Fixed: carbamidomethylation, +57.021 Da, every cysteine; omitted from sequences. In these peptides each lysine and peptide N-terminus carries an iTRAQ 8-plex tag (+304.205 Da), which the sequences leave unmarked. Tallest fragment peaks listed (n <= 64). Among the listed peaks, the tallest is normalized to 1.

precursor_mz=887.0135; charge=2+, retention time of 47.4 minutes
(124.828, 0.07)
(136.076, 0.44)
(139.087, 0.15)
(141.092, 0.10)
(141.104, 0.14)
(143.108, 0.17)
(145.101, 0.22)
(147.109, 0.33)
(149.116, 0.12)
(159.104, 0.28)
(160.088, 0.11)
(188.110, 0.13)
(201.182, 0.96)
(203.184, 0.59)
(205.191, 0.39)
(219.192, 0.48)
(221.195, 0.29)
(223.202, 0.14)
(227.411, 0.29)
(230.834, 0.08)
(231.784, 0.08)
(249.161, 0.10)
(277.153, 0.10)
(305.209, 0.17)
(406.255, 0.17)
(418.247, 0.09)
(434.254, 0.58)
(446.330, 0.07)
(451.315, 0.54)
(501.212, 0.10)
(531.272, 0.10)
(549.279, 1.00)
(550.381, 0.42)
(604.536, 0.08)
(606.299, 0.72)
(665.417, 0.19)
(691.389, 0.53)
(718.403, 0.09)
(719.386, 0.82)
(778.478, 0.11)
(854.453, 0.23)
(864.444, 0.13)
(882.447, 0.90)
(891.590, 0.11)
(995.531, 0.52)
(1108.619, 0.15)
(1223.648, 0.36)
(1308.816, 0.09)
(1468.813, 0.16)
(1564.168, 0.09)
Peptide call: EN(deam)GIYLIDVK, 99%
Mods: deamidation on N2
Molecular formula: C67[13C]14H133N17[15N]2O24
Error: -3.2 ppm
Explained intensity: 58%
Cleavages seen: 9 of 9
Observed mass: 1772.012 Da
Order not shown by the fragments: none
Peak assignments:
549.279: b2
882.447: b5
719.386: b4
606.299: b3
434.254: b1
451.315: y1
691.389: a4
995.531: b6
136.076: immonium Y
550.381: y2
1223.648: b8
854.453: a5
665.417: y3
406.255: a1
305.209: intact tag
1108.619: b7
864.444: b5-H2O
891.590: y5
531.272: b2-H2O
249.161: int(IY-CO)
277.153: int(IY)

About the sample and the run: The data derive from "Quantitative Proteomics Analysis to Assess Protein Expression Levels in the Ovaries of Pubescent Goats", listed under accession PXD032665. The sample material stems from Capra hircus. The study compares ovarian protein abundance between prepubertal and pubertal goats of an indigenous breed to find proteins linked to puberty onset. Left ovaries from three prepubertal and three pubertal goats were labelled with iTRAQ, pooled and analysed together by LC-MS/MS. Conditions of this sample: strain: Anhui white goat; material: ovary; itraq mix: prepubertal and pubertal ovaries. The protease used was trypsin. For these measurements the instrument was Q Exactive HF.